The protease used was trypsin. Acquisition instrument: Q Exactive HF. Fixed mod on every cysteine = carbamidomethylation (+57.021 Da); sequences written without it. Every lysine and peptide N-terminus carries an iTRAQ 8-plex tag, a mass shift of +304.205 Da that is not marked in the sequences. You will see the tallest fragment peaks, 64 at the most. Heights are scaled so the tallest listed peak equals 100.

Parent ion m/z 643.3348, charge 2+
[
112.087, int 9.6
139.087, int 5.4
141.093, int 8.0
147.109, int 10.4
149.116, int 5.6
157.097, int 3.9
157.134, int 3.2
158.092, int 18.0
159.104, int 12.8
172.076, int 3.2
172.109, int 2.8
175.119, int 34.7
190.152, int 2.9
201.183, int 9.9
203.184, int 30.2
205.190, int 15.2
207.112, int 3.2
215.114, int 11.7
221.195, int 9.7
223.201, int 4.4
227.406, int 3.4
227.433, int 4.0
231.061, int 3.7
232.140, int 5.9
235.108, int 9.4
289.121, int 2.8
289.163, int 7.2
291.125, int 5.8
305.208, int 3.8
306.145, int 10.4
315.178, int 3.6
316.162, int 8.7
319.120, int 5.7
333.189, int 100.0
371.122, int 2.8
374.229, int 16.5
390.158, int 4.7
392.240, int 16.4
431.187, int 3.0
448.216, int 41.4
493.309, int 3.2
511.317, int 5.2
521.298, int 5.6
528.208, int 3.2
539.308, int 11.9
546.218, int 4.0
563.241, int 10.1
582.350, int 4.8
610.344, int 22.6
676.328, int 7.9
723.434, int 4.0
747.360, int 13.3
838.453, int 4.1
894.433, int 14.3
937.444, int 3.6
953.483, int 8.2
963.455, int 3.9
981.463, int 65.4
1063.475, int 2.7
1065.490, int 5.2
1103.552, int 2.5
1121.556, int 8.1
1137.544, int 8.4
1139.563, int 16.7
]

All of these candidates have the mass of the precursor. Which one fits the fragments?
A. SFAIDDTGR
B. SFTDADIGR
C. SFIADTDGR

Option A.

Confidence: 99%
Fragment matches: immonium R-NH3 (112.09) | y1-NH3 (158.09) | y1 (175.12) | y2-NH3 (215.11) | int DD (231.06) | y2 (232.14) | y3-H2O (315.18) | y3-NH3 (316.16) | y3 (333.19) | b1 (392.24) | y4-NH3 (431.19) | y4 (448.22) | a2 (511.32) | b2-H2O (521.30) | b2 (539.31) | y5-NH3 (546.22) | y5 (563.24) | a3 (582.35) | b3 (610.34) | y6 (676.33) | b4 (723.43) | y7 (747.36) | b5 (838.45) | y8 (894.43) | b6 (953.48)